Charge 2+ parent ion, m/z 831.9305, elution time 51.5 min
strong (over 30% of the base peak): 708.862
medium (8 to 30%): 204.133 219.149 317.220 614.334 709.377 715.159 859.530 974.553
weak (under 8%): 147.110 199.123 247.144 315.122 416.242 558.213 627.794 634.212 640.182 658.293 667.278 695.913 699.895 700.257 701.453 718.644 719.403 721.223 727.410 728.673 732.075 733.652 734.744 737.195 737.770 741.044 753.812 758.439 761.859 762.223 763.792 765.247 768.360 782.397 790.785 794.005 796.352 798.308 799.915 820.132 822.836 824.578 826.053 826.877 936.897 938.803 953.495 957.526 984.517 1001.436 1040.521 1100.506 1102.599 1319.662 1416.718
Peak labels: 147.110 y1 +K, 204.133 y2 +G, 317.220 y3 +L, 701.453 y7, 859.530 y9 +TG, 974.553 y10 +D, 1102.599 y11 +Q, 1319.662 y13 +GC[Carbamidomethyl], 1416.718 y14 +P, 708.862 y14²⁺, 782.397 y15²⁺ +F, 247.144 b2 +VF, 957.526 y10-NH3, 219.149 a2
Candidate peptides:
1. VFPGC[Carbamidomethyl]QDTGTAIVLGK, probability 99%
Modified residues: carbamidomethylation on C5 | Elemental formula: C73H119N19O23S | Calculated monoisotopic mass: 1661.8447 Da | Precursor mass error: +1.1 ppm | Intensity explained: 41% | Bonds covered: 10 of 15 | Precursor neutral mass: 1661.846 Da | Order not fixed by the main ion series: G4-C5, T8-G9, T10-V13

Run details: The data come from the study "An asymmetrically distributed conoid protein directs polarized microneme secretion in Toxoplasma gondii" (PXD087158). The material is from Toxoplasma gondii ME49. Proximity-labelling proteomics in Toxoplasma gondii to map protein neighbourhoods of the inner conoid. CF5-TurboID samples were compared with cytosolic TurboID controls, and N- and C-terminal ICAT TurboID fusions were compared with matching controls, with two to three biological replicates each. The sample: extract: streptavidin enrichment of biotinylated proteins, in-gel tryptic digest. The proteins were cleaved with trypsin.